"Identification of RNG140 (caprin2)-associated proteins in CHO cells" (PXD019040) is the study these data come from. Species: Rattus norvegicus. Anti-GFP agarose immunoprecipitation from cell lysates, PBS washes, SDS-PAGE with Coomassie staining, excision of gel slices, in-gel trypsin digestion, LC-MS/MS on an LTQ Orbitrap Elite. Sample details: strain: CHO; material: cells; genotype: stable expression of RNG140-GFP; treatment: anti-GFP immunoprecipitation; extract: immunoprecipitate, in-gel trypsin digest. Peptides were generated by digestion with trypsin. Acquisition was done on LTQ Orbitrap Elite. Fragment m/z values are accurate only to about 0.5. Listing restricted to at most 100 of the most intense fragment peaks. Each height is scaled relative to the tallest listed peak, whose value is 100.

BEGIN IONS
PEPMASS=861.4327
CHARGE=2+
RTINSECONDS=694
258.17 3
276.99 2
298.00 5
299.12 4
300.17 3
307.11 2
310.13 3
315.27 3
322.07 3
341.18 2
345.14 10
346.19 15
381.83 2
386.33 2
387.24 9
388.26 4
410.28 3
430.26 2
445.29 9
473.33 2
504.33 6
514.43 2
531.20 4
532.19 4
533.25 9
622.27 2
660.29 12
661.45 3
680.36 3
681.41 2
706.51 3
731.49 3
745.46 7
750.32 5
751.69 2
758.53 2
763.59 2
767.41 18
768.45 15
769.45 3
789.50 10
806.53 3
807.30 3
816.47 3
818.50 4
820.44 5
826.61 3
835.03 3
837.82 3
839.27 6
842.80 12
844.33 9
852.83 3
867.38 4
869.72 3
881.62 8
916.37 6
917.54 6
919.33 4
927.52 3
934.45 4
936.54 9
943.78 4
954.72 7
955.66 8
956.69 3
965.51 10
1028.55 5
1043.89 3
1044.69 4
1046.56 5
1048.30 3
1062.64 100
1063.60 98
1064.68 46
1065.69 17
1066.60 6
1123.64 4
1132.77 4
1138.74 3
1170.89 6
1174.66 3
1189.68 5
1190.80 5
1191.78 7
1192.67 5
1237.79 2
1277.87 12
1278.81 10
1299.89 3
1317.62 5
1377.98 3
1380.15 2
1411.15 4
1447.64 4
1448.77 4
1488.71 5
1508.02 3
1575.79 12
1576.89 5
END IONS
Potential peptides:
1. SQ[+0.9840]EVSKPVVSFEQEK (leaning)
2. SQEVSKPVVSFEQ[+0.9840]EK (doubtful)
Same sequence; the site is what is uncertain.
Source protein: Caprin family member 2 (Caprin2, A0ABK0M449) | Protein positions: 435-449 | Protein's organism: Rattus norvegicus
Identified fragments (first sequence): 533.25: y4+, 680.36: y5+, 767.41: y6+, 965.51: y8+, 1062.64: y9+, 1277.87: y11+, 346.19: b3+, 445.29: b4+, 532.19: b5+, 660.29: b6+, 955.66: b9+, 1189.68: b11+, 1575.79: b14+, 258.17: y2-H2O+, 386.33: y3-H2O+, 387.24: y3-NH3+, 504.33: a5+, 661.45: b6+ 13C, 956.69: b9+ 13C, 1278.81: y11+ 13C, 1576.89: b14+ 13C